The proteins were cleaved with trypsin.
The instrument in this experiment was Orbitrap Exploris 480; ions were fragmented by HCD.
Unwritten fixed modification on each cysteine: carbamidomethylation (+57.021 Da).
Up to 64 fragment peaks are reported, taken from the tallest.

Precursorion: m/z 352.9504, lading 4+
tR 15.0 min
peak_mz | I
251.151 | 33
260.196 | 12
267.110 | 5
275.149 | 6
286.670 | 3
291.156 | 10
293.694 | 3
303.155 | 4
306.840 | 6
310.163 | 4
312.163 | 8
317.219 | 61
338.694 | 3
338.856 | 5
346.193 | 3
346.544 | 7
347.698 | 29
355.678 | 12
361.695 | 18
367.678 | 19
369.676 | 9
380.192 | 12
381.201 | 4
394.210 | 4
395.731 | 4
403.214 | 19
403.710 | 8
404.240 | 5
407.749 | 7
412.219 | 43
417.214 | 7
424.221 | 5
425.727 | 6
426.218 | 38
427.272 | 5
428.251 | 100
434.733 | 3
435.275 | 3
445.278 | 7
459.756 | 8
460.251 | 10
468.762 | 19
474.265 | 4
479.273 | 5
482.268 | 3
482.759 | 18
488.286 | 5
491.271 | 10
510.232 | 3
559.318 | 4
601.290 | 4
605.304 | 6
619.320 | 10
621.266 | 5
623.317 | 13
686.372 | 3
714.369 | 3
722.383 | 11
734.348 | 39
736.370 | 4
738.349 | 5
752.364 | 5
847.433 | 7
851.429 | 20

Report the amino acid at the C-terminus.
The residue is lysine (K).

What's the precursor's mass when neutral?
Multiplying (m/z − 1.00728) by 4 gives a neutral mass of 1407.772 Da.

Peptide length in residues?
Residue count: 12.

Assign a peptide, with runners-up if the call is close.
IHEKDVELQGLK
Estimated probability: 99%

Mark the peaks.
- b2+, 251.151
- y2+, 260.196
- int HE, 267.110
- b5-H2O++, 303.155
- b5++, 312.163
- y3+, 317.219
- b6++, 361.695
- b3+, 380.192
- b7-H2O++, 417.214
- b7++, 426.218
- y4-NH3+, 428.251
- y4+, 445.278
- b8++, 482.759
- int HEKD, 510.232
- b5-H2O+, 605.304
- b5+, 623.317
- b6+, 722.383
- b7+, 851.429

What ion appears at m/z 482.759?
The ion b8++ gives the peak at m/z 482.759; it corresponds to the first 8 residues (IHEKDVEL), charge 2+.

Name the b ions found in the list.
b2, b3, b5, b6, b7 and b8.

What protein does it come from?
Adventurous-gliding motility protein Z (aglZ, Q1D823), residues 251 to 262.